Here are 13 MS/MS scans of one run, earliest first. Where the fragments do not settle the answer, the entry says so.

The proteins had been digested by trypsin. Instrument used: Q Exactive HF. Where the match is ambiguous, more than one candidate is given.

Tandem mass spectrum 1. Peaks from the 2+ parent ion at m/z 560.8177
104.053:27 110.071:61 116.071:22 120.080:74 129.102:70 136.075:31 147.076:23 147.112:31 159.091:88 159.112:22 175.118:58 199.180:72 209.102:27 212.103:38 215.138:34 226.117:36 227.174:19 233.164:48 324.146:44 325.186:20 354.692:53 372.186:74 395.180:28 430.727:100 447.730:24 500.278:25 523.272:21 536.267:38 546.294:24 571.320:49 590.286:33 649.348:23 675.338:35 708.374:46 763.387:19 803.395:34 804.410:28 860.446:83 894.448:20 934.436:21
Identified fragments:
m/z 159.091: immonium W
m/z 372.186: y3
m/z 199.180: a2
m/z 110.071: immonium H
m/z 354.692: y6(2+)
m/z 571.320: y5
m/z 708.374: y6
m/z 395.180: internal WHA
m/z 500.278: y4
m/z 447.730: y7(2+)
m/z 147.076: y1
m/z 523.272: internal WHAK
m/z 894.448: y7
m/z 227.174: b2
Plausible peptides:
- IIWHAKPQQ: highly likely, 90%
Share of listed intensity explained: 37%; Order not fixed by the main ion series: P7-Q8

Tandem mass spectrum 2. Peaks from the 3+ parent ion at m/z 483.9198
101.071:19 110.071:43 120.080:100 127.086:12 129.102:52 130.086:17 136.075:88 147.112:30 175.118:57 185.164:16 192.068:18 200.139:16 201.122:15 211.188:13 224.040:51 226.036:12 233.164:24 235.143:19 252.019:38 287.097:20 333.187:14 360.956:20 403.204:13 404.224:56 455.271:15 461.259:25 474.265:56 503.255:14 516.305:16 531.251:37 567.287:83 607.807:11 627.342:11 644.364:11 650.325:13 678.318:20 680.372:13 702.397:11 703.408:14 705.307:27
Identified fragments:
m/z 120.080: immonium F
m/z 129.102: y1-H2O
m/z 531.251: b5
m/z 147.112: y1
m/z 678.318: b6
m/z 101.071: immonium Q
m/z 130.086: y1-NH3
m/z 516.305: y5
m/z 200.139: y2-H2O
m/z 201.122: y2-NH3
m/z 503.255: a5
m/z 650.325: a6
m/z 627.342: y6-NH3
m/z 644.364: y6
Plausible peptides:
- SRDTAFQQVQAAK: highly likely, 90%
Share of listed intensity explained: 32%; Order not fixed by the main ion series: S1-A5, V9-A12

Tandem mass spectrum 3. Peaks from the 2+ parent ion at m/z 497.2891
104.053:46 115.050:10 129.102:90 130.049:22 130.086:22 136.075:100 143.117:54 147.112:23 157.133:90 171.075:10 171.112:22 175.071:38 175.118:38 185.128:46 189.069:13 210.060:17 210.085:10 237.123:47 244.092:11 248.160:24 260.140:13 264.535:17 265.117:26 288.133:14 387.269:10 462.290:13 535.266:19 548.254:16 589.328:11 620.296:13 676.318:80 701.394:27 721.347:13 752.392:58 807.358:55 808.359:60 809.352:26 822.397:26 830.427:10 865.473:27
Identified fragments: nothing assigned
Plausible peptides: none found

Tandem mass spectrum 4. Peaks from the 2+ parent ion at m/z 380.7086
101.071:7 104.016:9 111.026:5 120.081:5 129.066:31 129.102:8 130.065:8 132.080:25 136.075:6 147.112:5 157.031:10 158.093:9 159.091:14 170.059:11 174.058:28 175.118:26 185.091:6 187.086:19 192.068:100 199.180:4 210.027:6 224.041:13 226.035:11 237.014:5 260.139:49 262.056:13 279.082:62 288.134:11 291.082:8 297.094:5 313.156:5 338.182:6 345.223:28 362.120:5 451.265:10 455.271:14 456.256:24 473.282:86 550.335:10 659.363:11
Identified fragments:
m/z 473.282: y4
m/z 260.139: a3
m/z 345.223: y3
m/z 175.118: y1
m/z 456.256: y4-NH3
m/z 455.271: y4-H2O
m/z 288.134: b3
m/z 158.093: y1-NH3
m/z 101.071: immonium Q
Plausible peptides:
- MVGQGLR: less likely, 30%
- GMVQAVR: less likely, 10%
The fragments do not clearly separate these candidates.

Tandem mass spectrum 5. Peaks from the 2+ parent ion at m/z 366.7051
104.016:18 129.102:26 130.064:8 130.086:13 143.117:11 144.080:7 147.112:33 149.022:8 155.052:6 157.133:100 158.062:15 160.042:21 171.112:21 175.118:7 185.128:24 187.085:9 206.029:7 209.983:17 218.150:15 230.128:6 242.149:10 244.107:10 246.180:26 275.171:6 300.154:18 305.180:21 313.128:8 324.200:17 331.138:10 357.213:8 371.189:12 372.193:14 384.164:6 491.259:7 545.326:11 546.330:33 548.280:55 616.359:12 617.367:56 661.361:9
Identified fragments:
m/z 157.133: a2
m/z 548.280: y5
m/z 147.112: y1
m/z 129.102: y1-H2O
m/z 185.128: b2
m/z 305.180: y3
m/z 130.086: y1-NH3
m/z 242.149: b3
m/z 661.361: y6
m/z 491.259: y4
Plausible peptides:
- AIGWGTK: highly likely, 90%
Share of listed intensity explained: 41%; Order not fixed by the main ion series: G5-T6

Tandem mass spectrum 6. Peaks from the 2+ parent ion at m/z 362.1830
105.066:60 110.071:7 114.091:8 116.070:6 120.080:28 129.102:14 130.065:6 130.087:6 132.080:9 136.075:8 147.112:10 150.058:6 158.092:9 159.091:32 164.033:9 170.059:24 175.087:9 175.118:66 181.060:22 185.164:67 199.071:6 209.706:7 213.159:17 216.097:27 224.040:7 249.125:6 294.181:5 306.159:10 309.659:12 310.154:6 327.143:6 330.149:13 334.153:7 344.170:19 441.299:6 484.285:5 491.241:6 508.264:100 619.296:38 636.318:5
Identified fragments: nothing assigned
Plausible peptides: no reliable match

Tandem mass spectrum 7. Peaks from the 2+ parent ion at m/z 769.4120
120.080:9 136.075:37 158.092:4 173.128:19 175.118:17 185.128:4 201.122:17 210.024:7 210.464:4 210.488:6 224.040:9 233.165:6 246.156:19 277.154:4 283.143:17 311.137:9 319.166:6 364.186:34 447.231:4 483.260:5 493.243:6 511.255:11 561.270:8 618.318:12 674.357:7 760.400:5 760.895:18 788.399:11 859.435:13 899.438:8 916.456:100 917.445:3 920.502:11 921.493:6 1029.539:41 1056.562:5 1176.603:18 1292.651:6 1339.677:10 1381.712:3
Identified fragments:
m/z 246.156: y2
m/z 760.895: p-NH3(2+)
m/z 175.118: y1
m/z 618.318: y6
m/z 920.502: b8
m/z 120.080: immonium F
m/z 1292.651: b12
m/z 760.400: p-H2O(2+)
m/z 158.092: y1-NH3
m/z 1381.712: y13
Plausible peptides:
- RLAFLGFDAATEAR: about even, 60%
Likely also present: SIYFIGANLNSGQR [z=2] - b2 201.122, b3 364.186, y4 447.231, b4 511.255, y5 561.270, y6 674.357, y7 788.399, y8 859.435, y9 916.456, y10 1029.539, y11 1176.603, y12 1339.677

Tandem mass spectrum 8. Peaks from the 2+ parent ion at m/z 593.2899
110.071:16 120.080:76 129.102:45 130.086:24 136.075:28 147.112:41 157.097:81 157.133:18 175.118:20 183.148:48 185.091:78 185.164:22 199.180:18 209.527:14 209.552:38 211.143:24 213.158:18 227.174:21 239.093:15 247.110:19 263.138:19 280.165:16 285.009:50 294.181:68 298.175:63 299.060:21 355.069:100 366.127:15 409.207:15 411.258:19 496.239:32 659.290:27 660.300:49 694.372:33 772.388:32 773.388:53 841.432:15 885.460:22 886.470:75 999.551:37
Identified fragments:
m/z 120.080: immonium F
m/z 129.102: y1-H2O
m/z 147.112: y1
m/z 694.372: y6
m/z 130.086: y1-NH3
m/z 841.432: y7
Plausible peptides:
- EGASFFESLAK: about even, 55%
Likely also present: SPILLYSDFK [z=2] - b2 185.091, y2 294.181, b3 298.175, y3 409.207, b4 411.258, y4 496.239, y6 772.388

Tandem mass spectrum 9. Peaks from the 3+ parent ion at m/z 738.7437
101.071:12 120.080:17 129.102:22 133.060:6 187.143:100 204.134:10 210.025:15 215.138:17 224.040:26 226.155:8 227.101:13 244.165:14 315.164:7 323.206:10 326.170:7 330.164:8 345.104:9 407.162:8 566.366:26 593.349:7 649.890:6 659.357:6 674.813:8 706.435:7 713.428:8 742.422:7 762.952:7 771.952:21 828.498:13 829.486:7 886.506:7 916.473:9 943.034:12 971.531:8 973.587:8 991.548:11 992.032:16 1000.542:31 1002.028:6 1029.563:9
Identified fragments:
m/z 187.143: a2
m/z 1000.542: y18(2+)
m/z 771.952: y14(2+)
m/z 215.138: b2
m/z 992.032: y18-NH3(2+)
m/z 828.498: y15(2+)
m/z 943.034: y17(2+)
m/z 345.104: internal DND
m/z 330.164: b3
m/z 706.435: y13(2+)
m/z 593.349: y11(2+)
m/z 762.952: y14-H2O(2+)
m/z 649.890: y12(2+)
Plausible peptides:
- TLDNDIMLIKLASP[Oxidation]VTLNAR: less likely, 25%
- TLDNDIM[Oxidation]LIKLASPVTLNAR: less likely, 20%
The site of the modification is ambiguous.

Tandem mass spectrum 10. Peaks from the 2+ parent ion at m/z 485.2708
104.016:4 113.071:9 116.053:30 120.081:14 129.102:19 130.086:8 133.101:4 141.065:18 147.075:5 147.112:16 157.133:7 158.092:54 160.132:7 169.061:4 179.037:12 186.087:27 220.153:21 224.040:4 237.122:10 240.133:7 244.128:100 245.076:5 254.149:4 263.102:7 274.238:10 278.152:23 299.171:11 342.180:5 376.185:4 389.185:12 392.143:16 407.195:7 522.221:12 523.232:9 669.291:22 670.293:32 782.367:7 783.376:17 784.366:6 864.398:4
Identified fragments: nothing assigned
Plausible peptides: no reliable match

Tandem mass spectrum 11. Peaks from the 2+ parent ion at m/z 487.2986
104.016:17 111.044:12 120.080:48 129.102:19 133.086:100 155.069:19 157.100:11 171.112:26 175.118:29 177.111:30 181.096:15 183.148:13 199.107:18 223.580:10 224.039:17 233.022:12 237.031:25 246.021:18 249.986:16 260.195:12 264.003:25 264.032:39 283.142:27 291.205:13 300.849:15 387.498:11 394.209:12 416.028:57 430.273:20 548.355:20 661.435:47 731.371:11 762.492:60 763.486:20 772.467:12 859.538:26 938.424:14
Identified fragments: nothing assigned
Plausible peptides: no confident match

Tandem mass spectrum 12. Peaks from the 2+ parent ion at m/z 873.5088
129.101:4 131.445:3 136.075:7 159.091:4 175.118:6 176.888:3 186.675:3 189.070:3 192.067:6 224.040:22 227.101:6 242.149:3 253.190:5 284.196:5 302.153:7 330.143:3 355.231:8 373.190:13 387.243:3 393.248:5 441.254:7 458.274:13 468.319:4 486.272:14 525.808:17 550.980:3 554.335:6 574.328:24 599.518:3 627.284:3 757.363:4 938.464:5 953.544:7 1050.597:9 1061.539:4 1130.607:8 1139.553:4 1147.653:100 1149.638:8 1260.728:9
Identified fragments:
m/z 1147.653: y10
m/z 574.328: y10(2+)
m/z 525.808: y9(2+)
m/z 486.272: b5
m/z 458.274: a5
m/z 373.190: b4
m/z 1260.728: y11
m/z 1050.597: y9
m/z 355.231: internal LQL
m/z 302.153: internal LMG
m/z 953.544: y8
m/z 175.118: y1
m/z 284.196: internal GLL
m/z 242.149: internal LQ
m/z 189.070: internal MG
Plausible peptides:
- ALMGLLPPPLQLQAQR: highly likely, 90%
Share of listed intensity explained: 64%; Order not fixed by the main ion series: A1-G4, P9-Q15

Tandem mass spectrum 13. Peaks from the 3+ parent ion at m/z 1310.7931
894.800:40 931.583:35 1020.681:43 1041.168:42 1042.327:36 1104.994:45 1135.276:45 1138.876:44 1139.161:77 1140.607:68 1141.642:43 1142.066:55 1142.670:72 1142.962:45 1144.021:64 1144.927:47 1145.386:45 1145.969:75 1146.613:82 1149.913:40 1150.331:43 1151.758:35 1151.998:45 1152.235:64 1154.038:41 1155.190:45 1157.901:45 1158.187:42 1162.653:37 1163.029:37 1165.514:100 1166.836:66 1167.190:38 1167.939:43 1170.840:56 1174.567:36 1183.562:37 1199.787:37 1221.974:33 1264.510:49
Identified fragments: nothing assigned
Plausible peptides: none found